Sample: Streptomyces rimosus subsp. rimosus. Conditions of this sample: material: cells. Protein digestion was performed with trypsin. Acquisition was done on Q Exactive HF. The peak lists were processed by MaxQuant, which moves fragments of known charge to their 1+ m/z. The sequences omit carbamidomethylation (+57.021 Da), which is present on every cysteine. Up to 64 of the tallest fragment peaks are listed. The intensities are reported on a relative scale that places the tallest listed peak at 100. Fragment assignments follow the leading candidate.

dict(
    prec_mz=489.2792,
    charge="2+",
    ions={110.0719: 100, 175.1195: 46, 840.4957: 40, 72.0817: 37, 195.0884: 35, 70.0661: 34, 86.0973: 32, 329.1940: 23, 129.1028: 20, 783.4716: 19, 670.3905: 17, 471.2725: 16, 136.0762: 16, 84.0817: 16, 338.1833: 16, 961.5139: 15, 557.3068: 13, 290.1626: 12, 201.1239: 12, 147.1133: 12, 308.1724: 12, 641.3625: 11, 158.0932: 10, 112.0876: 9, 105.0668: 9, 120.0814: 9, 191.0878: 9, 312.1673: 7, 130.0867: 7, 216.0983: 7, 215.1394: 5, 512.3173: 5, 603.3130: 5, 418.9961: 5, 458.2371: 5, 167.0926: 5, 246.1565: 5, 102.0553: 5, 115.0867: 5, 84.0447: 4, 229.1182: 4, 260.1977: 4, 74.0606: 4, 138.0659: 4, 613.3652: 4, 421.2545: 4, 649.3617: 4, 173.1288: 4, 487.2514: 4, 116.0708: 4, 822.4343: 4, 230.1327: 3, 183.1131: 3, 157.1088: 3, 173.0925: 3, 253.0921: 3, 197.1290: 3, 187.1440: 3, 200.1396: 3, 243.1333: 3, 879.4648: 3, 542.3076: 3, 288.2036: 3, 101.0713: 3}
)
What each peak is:
175.1195 → y_1 +R
329.1940 → y_3 +PG
458.2371 → y_4 +E
557.3068 → y_5 +V
670.3905 → y_6 +I
783.4716 → y_7 +L
840.4957 → y_8 +G
195.0884 → b_2 +HG
308.1724 → b_3 +L
421.2545 → b_4 +I
157.1088 → y_1-H2O
158.0932 → y_1-NH3
312.1673 → y_3-NH3
290.1626 → b_3-H2O
167.0926 → a_2
201.1239 → internal-VE-CO
229.1182 → internal-VE
70.0661 → imm P
72.0817 → imm V
84.0447 → imm E-H2O
86.0973 → imm L/I
102.0553 → imm E
110.0719 → imm H
112.0876 → imm R-NH3
Ranking:
* HGLIVEPGR - high, 99%
Modified residues: none
Molecular formula: C43H72N14O12
Cleavages seen: 7 of 8
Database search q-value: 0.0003
Measured neutral mass: 976.544 Da
Residues the ladder does not order: P7-G8